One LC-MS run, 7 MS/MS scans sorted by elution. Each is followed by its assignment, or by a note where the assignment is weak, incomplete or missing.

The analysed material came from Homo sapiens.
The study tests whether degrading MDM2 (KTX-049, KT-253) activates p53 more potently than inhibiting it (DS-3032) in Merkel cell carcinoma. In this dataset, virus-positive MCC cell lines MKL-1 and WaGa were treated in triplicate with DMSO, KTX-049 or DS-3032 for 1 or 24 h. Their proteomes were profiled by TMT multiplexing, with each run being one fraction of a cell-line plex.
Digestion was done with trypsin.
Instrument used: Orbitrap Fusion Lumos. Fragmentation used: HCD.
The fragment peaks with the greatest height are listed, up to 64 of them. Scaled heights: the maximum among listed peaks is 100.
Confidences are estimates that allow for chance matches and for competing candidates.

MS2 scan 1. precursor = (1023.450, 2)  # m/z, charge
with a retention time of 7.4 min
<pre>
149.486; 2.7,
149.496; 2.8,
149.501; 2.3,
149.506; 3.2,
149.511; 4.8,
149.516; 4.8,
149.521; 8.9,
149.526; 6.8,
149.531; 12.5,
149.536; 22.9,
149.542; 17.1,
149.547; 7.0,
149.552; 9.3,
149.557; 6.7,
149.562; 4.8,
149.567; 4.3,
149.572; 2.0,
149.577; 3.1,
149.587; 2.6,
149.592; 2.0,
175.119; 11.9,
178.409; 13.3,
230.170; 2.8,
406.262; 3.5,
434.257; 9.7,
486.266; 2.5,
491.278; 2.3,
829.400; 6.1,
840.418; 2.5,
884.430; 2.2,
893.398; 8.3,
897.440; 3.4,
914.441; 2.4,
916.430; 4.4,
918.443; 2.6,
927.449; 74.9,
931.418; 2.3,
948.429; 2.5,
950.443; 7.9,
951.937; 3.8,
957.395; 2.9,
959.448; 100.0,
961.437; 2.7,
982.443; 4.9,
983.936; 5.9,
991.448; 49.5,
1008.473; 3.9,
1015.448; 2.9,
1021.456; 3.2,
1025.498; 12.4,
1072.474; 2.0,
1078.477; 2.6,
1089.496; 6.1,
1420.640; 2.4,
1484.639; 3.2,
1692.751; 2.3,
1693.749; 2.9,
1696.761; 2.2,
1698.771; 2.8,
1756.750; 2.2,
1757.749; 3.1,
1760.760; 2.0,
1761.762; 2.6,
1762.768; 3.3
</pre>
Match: [TMTpro]-EGMGM[Dioxidation]DQGPQEM[Oxidation]IDR
Conf.: very low
Close rivals: [TMTpro]-EGM[Dioxidation]GMDQGPQEM[Oxidation]IDR [very low]
Fragment assignments (first sequence):
175.119: y1+
406.262: a1+
434.257: b1+
486.266: y4-CH4SO+
491.278: b2+
840.418: y7-CH4SO+
897.440: y8-CH4SO+
957.395: b6+
961.437: y8+
991.448: precursor-CH4SO++
1025.498: y9-CH4SO+
1072.474: y9-NH3+
1089.496: y9+
1692.751: b13-CH4SO+
1693.749: b13-CH4SO+ M+1
1756.750: b13+
1757.749: b13+ M+1

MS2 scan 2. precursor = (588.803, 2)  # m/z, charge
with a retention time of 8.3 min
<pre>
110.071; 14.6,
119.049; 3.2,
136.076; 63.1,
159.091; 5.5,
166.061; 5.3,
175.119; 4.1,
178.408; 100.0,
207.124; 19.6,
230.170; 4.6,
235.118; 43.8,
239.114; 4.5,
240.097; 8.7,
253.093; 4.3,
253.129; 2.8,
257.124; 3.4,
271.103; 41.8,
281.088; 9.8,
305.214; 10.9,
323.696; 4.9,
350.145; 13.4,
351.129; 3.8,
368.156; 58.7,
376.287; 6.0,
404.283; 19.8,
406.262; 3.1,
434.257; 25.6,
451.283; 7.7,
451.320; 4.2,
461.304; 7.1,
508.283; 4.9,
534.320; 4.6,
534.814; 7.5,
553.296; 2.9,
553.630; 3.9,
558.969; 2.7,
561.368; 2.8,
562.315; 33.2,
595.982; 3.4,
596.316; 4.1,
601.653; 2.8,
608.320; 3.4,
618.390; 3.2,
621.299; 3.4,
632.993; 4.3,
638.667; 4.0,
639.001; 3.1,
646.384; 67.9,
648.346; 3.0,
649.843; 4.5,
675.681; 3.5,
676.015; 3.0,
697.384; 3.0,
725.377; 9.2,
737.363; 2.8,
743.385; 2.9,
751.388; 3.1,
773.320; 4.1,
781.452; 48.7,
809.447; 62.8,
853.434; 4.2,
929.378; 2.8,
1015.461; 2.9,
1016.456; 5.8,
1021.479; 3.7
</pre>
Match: [TMTpro]-VGQGYPHD
Conf.: fairly high
Mods: a TMTpro tag on the N-terminus
Fragment assignments:
110.071: immonium H
136.076: immonium Y
207.124: internal PH-CO
235.118: internal PH
253.093: y2-H2O+
271.103: y2+
305.214: intact tag
350.145: y3-H2O+
368.156: y3+
376.287: a1+
404.283: b1+
461.304: b2+
561.368: a3+
618.390: a4+
646.384: b4+
773.320: y7+
781.452: a5+
809.447: b5+

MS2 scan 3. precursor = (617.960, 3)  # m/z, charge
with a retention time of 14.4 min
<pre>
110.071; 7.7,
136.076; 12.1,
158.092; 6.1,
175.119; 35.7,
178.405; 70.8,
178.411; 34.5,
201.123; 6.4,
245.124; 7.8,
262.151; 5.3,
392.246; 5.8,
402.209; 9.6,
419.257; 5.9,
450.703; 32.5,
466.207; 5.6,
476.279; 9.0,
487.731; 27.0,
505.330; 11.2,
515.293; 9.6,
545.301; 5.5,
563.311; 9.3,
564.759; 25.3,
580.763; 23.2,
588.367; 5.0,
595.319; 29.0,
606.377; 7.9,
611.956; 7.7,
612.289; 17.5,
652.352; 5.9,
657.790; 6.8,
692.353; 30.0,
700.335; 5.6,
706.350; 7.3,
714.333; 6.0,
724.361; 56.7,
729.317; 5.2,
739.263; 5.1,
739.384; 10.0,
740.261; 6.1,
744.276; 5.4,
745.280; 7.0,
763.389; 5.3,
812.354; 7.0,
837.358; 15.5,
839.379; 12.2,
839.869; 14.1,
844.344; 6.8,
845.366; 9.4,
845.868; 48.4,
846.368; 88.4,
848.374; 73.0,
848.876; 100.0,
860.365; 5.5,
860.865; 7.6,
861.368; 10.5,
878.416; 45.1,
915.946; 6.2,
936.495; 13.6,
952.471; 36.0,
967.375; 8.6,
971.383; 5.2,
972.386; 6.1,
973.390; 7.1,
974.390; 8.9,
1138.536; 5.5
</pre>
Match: [TMTpro]-NGSEADIDEGLYSR plus a sodium ion in place of a proton (+21.982 Da), site not determined
Conf.: fairly high
Fragment assignments:
136.076: immonium Y
158.092: y1-NH3+
175.119: y1+
245.124: y2-NH3+
262.151: y2+
419.257: b1+
476.279: b2+
487.731: y8++
545.301: b3-H2O+
563.311: b3+
580.763: y10++
595.319: y5+
611.956: precursor-H2O+++
612.289: precursor-NH3+++
692.353: b4+
706.350: y6-H2O+
724.361: y6+
763.389: b5+
844.344: y7-NH3+
861.368: y7+
878.416: b6+

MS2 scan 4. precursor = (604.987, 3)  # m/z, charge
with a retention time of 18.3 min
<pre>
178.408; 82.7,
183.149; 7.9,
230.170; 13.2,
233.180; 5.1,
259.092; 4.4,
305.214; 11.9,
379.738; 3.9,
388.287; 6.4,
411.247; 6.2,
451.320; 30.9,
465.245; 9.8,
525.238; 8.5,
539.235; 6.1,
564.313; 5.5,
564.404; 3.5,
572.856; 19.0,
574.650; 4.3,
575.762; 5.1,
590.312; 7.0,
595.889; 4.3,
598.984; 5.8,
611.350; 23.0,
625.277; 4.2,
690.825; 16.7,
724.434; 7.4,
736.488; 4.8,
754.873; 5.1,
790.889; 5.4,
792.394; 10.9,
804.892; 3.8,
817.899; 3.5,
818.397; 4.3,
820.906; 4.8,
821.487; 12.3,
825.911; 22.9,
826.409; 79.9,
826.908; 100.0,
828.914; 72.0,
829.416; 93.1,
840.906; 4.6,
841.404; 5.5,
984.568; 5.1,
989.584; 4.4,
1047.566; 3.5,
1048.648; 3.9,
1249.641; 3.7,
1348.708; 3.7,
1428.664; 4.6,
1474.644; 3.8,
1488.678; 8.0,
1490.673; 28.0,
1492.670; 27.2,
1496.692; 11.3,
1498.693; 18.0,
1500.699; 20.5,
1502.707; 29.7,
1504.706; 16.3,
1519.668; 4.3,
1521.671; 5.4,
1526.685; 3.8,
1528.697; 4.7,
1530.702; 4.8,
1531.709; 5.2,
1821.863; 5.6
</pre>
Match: [TMTpro]-C[Carbamidomethyl]VTTC[Carbamidomethyl]ETALK[TMTpro] with a sodium ion in place of a proton (+21.982 Da) (unlocalised)
Conf.: low
Fragment assignments:
305.214: intact tag
451.320: y1+
465.245: b1+
564.313: b2+
564.404: y2+
598.984: precursor-H2O+++
736.488: y4+
1249.641: y8+
1348.708: y9+

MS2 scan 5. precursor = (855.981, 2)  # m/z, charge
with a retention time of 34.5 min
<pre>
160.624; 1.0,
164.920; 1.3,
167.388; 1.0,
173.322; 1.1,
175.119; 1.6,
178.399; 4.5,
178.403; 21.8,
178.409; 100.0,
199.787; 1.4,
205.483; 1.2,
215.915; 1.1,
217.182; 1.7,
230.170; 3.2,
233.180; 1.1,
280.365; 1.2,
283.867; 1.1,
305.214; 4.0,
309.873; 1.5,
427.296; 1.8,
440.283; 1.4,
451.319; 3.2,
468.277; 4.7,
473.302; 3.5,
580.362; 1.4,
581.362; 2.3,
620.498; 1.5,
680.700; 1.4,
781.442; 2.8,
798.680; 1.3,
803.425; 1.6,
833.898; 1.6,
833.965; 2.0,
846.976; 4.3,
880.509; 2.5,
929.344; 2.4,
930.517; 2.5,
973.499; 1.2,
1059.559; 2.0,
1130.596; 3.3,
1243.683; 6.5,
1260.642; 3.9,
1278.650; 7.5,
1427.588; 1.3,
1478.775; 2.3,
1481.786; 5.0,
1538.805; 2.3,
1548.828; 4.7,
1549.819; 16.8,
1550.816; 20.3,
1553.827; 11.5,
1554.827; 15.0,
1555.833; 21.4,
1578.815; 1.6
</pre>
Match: [TMTpro]-YLAEVATGEK[TMTpro] plus a sodium ion in place of a proton (+21.982 Da), site not determined
Conf.: low
Fragment assignments:
305.214: intact tag
440.283: a1+
451.319: y1+
468.277: b1+
581.362: b2+
781.442: b4+
846.976: precursor-H2O++
880.509: b5+
930.517: y6+
1059.559: y7+
1130.596: y8+
1243.683: y9+
1260.642: b9+

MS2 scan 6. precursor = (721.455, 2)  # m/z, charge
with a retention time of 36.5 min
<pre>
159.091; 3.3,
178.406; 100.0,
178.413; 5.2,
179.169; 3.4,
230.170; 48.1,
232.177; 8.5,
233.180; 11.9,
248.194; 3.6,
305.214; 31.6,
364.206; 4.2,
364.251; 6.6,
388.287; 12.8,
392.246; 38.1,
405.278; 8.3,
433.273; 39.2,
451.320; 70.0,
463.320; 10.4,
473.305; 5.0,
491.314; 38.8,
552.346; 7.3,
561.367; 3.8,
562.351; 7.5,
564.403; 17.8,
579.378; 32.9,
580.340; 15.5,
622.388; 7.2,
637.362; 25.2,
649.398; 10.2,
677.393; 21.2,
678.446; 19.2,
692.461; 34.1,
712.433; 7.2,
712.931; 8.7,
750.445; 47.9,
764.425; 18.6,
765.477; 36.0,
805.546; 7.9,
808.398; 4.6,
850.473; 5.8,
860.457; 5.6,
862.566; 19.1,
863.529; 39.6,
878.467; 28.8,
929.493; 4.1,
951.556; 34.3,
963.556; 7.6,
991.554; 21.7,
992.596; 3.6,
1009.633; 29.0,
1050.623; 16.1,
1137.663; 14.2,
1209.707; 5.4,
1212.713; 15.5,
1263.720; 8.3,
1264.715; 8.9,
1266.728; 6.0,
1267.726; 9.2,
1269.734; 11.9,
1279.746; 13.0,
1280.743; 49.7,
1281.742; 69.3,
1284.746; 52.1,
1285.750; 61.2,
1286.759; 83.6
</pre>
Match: [TMTpro]-QFGIIQK[TMTpro]
Conf.: high
Mods: a TMTpro tag on the N-terminus and a TMTpro tag on K7
Fragment assignments:
305.214: intact tag
405.278: a1+
433.273: b1+
451.320: y1+
552.346: a2+
561.367: y2-H2O+
562.351: y2-NH3+
579.378: y2+
580.340: b2+
637.362: b3+
692.461: y3+
750.445: b4+
805.546: y4+
862.566: y5+
863.529: b5+
1009.633: y6+

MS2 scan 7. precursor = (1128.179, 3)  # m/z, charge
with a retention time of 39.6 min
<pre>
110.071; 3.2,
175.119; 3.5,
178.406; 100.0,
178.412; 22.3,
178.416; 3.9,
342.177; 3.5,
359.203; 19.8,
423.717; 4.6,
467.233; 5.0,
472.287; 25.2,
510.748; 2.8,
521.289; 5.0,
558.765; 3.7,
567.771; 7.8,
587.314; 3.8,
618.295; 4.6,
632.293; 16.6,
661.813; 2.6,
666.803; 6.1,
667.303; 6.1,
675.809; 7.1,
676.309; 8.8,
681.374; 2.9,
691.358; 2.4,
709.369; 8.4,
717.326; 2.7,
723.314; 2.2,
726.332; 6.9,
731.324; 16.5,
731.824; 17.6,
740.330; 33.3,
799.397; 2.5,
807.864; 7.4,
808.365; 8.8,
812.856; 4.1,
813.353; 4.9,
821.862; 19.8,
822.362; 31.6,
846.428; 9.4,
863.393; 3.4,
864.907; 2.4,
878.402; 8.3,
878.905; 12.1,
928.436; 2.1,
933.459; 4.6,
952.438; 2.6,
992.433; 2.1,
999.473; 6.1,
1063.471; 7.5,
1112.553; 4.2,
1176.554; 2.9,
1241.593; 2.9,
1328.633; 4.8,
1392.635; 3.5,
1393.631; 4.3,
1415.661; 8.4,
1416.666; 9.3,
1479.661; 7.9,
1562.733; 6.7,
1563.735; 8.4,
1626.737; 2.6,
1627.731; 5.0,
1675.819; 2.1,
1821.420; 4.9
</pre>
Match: [TMTpro]-TDSTHSSNESEYIFSSEIAEM[Oxidation]EDIPSR via the M+1 peak
Conf.: high
Mods: a TMTpro tag on the N-terminus and oxidation on M21
Fragment assignments:
110.071: immonium H
175.119: y1+
342.177: y3-NH3+
359.203: y3+
423.717: b5++
467.233: b6++
472.287: y4+
510.748: b7++
521.289: b2+
558.765: b8-H2O++
567.771: b8++
587.314: y5+
632.293: b9++
666.803: b10-H2O++
667.303: b10-H2O++ M+1
675.809: b10++
676.309: b10++ M+1
681.374: a4+
691.358: b4-H2O+
709.369: b4+
731.324: b11-H2O++
731.824: b11-H2O++ M+1
740.330: b11++
799.397: y7-CH4SO+
812.856: b12-H2O++
813.353: b12-NH3++
821.862: b12++
822.362: b12++ M+1
846.428: b5+
863.393: y7+
878.402: b13++
878.905: b13++ M+1
928.436: y8-CH4SO+
933.459: b6+
992.433: y8+
999.473: y9-CH4SO+
1063.471: y9+
1112.553: y10-CH4SO+
1176.554: y10+
1241.593: y11-CH4SO+
1328.633: y12-CH4SO+
1392.635: y12+
1393.631: y12+ M+1
1415.661: y13-CH4SO+
1416.666: y13-CH4SO+ M+1
1479.661: b11+
1562.733: y14-CH4SO+
1563.735: y14-CH4SO+ M+1
1626.737: y14+
1627.731: y14+ M+1
1675.819: y15-CH4SO+